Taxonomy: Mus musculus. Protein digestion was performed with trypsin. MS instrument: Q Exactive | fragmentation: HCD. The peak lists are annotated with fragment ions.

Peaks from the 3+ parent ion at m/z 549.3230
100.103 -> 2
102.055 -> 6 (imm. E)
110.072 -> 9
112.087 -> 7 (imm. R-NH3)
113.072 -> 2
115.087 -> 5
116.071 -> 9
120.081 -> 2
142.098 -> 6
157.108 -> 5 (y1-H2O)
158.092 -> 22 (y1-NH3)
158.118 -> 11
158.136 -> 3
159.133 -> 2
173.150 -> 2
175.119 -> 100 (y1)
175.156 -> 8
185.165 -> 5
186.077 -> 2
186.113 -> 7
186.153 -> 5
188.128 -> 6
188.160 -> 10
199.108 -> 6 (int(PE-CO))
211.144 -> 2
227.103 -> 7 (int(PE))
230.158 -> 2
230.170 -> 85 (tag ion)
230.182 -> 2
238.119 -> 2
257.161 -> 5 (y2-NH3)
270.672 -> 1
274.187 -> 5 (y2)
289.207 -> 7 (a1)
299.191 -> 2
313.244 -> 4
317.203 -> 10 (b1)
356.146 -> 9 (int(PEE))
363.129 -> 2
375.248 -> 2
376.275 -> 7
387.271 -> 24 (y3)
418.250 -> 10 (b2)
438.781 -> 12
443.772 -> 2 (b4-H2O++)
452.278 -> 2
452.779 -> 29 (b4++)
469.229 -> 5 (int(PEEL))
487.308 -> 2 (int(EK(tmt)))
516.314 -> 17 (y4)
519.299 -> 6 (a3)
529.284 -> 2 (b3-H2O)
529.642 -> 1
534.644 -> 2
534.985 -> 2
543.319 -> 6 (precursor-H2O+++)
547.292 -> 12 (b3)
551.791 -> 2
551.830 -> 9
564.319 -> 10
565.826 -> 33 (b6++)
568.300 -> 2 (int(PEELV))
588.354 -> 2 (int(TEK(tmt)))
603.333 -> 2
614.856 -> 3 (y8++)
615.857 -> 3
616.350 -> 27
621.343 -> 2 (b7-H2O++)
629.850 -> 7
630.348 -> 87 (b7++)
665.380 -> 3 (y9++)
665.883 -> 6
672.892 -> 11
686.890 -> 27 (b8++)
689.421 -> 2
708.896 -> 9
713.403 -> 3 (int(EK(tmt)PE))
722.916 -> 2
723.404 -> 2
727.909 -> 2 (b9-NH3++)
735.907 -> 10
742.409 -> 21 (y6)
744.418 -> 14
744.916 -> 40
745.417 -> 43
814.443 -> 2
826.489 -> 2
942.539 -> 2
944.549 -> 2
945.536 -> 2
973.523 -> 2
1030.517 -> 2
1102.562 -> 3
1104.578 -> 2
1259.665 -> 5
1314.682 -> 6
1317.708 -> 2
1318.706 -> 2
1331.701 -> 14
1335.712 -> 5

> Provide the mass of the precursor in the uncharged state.
1644.947 Da, from (m/z − 1.00728) × 3.

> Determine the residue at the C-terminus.
R = arginine.

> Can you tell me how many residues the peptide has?
It contains 10 residues.

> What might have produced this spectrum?
  (tmt)-STEK(tmt)PEELVR [99%]